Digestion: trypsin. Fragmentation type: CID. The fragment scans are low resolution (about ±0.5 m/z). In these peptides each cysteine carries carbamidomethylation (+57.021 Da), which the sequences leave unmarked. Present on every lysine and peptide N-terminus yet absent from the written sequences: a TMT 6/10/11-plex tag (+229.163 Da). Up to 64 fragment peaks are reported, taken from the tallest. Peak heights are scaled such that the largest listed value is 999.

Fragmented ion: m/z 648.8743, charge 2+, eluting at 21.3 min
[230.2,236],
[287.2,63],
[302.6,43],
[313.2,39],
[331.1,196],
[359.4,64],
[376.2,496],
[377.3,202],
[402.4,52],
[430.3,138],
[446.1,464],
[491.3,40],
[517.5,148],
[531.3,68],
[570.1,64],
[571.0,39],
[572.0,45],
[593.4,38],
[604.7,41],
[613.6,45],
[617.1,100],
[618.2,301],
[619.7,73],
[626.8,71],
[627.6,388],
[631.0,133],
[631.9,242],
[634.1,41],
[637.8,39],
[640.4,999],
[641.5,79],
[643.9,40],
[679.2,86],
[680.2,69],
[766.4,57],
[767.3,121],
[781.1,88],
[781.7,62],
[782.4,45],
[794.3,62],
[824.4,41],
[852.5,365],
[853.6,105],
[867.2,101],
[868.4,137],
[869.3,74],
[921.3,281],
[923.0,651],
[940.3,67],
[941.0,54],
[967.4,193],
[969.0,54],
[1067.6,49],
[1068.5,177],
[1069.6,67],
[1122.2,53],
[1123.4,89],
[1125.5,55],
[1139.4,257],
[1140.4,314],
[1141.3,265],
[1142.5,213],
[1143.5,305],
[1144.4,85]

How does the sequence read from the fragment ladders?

Precursor neutral mass is 1295.734 Da (m/z 648.8743, charge state 2+).

y-ion series, C-terminus onward, starting at 19.018 (water plus a proton):
y1 376.2: +357.2 = K(+229.16)
y2 491.3: +115.1 = D
y4 679.2: +187.9 = tentatively G + M, or S + T, order unknown
y5 766.4: +87.2 = S
y6 867.2: +100.8 = T
Whole peptide (MH+) minus the last y ion: 429.5 = tentatively A + E, or L/I + S, or T + V, after taking off the terminal +229.16, order unknown

Reading the b ions from the N-terminus, with a proton (1.007) as the start:
b1 331.1: +330.1 = T with the terminal +229.16
b2 430.3: +99.2 = V
b3 531.3: +101.0 = T
b4 618.2: +86.9 = S
b? 921.3: +303.1 = tentatively F + R, or M(+15.99) + R, order unknown
Remainder from the last b ion to MH+ minus water: 357.4 = K(+229.16)

Combined: TVTS(187.9 Da)DK. These steps give only the mass of each gap.

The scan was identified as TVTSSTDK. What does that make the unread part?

- ST: calculated 188.080, observed 187.9
Total: 1295.734 Da calculated, 1295.734 Da from the precursor.

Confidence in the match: 0.98
Assigned peaks:
y1 376.2
y2 491.3
y4 679.2
y5 766.4
y6 867.2
b1 331.1
b2 430.3
b3 531.3
b4 618.2
b7 921.3
a2 402.4